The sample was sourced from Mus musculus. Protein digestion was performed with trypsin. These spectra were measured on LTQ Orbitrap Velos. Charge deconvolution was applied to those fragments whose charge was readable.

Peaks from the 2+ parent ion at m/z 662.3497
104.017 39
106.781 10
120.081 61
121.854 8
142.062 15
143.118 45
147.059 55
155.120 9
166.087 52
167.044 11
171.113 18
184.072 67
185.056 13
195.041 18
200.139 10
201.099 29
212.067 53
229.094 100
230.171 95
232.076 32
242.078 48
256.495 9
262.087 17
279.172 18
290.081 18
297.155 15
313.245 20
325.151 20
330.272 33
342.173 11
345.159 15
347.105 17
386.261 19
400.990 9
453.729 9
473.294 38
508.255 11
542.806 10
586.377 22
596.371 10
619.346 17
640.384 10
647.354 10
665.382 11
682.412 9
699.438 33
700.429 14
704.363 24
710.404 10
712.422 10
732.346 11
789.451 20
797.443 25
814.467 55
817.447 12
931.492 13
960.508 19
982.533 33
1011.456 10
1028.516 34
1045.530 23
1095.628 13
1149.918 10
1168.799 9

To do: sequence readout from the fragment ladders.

Precursor neutral mass is 1322.685 Da (m/z 662.3497, charge state 2+).

The y-ion series, read from the C-terminus, with a start of 19.018 (water plus a proton):
y1 166.087: +147.069 = F
y2 279.172: +113.085 = L/I
y 982.533: +703.361 = a gap, left open
y 1095.628: +113.095 = L/I
From the end of the y ladder to the whole peptide (MH+): 228.06 = a gap, left open

b series, reading in from the N-terminus, initial value a proton (1.007):
b2 229.094: +228.087 = possibly M + P, or N + N
b3 342.173: +113.079 = L/I
b4 699.438: +357.265 = K(+229.16)
b5 814.467: +115.029 = D
b7 1045.530: +231.063 = possibly C(+71.04) + G
(MH+ - H2O) less the final b ion: 260.15 = possibly F + L/I

Together the steps give [228.087 Da]LK[TMT6plex]D[231.063 Da]LF, with each open stretch written as its mass. Leu and Ile weigh the same, so both are written L.

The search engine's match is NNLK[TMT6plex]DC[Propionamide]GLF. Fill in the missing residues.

NN weighs 228.086, for the gap of 228.087.
C[Propionamide]G weighs 231.068, for the gap of 231.063.
Total: 1322.686 Da calculated, 1322.685 Da from the precursor.

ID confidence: firm, 99%
Peaks accounted for: 229.094 (b2), 230.171 (intact tag), 120.081 (Imm-F), 814.467 (b5), 212.067 (b2-NH3), 166.087 (y1), 1028.516 (b7-NH3), 699.438 (b4), 982.533 (y6), 201.099 (a2), 797.443 (b5-NH3), 704.363 (K[TMT6plex]DC[Propionamide]G internal), 1045.530 (b7), 586.377 (LK[TMT6plex]D internal), 325.151 (b3-NH3), 279.172 (y2), 347.105 (DC[Propionamide]G internal), 345.159 (C[Propionamide]GL internal), 1095.628 (y7), 342.173 (b3), 682.412 (b4-NH3)